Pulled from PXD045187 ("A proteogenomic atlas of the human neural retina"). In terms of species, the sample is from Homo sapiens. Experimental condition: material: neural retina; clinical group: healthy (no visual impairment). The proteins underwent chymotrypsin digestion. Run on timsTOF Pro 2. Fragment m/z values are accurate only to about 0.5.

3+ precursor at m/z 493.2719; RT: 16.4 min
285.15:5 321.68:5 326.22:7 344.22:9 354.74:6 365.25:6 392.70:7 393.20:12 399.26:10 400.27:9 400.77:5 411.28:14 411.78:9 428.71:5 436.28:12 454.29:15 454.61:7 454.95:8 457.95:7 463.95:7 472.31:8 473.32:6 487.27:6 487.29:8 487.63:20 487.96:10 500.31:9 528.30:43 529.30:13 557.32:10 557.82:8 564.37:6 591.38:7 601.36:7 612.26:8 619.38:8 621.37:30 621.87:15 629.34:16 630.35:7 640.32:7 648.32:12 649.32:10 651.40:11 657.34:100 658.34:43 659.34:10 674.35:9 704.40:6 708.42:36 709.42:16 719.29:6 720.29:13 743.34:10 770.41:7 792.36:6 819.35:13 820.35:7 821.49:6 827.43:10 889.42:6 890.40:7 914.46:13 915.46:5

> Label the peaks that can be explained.
m/z 326.22: y6^2
m/z 354.74: y7^2
m/z 365.25: y3
m/z 399.26: b3
m/z 411.28: y8^2
m/z 436.28: y4
m/z 487.63: parent-H2O^3
m/z 500.31: a4
m/z 528.30: b4
m/z 529.30: b4 iso1
m/z 557.32: b10^2
m/z 564.37: y5
m/z 621.37: b11^2
m/z 629.34: a5
m/z 640.32: b5-NH3
m/z 651.40: y6
m/z 657.34: b5
m/z 658.34: b5 iso1
m/z 708.42: y7
m/z 709.42: y7 iso1
m/z 770.41: b6
m/z 827.43: b7
m/z 914.46: b8
m/z 915.46: b8 iso1

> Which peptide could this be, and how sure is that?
{"RIEEELGSKAKFA": "secure"}

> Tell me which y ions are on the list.
y3, y4, y5, y6, y7 and y8.

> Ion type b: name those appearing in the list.
b3, b4, b5, b6, b7, b8, b10 and b11.

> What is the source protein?
Alpha-enolase (ENO1, P06733), residues 412 to 424.